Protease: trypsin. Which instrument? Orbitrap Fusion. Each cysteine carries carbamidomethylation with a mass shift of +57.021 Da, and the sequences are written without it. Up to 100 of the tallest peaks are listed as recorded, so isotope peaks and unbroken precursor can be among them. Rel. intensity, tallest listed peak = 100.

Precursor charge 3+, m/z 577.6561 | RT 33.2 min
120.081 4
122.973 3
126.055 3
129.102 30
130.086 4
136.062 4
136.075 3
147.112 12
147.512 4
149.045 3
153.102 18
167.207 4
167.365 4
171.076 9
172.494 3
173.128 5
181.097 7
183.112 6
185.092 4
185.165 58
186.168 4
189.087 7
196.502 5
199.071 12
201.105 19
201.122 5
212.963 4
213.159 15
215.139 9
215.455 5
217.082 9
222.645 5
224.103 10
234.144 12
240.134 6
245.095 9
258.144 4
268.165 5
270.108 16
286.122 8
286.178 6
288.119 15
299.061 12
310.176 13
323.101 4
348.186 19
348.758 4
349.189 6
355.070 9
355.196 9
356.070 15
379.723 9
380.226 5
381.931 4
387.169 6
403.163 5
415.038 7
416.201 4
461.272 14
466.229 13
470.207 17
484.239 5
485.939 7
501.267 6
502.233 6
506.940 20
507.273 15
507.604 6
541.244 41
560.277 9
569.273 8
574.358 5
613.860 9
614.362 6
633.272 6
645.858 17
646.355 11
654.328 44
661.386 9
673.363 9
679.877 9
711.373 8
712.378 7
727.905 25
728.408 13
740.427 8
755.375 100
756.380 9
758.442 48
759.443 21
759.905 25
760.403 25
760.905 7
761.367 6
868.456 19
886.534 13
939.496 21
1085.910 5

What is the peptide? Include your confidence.
IVPMGTVM(ox)KPSIINSK (0.95)

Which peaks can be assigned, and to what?
  129.102 y1-18
  130.086 y1-17
  147.112 y1
  185.165 a2
  186.168 a2 M+1
  213.159 b2
  234.144 y2
  240.134 internal GTV-18
  258.144 internal GTV
  286.122 internal PMG
  348.186 y3
  349.189 y3 M+1
  379.723 y7(2+)
  380.226 y7(2+) M+1
  387.169 internal PMGT
  461.272 y4
  506.940 y14(3+)
  507.273 y14(3+) M+1
  507.604 y14(3+) M+2
  574.358 y5
  613.860 y12-64(2+)
  614.362 y12-64(2+) M+1
  633.272 internal PMGTVM(ox)
  645.858 y12(2+)
  646.355 y12(2+) M+1
  661.386 y6
  711.373 y13(2+)
  727.905 y14-64(2+)
  728.408 y14-64(2+) M+1
  740.427 y7-18
  758.442 y7
  759.443 y7 M+1
  759.905 y14(2+)
  760.403 y14(2+) M+1
  760.905 y14(2+) M+2
  886.534 y8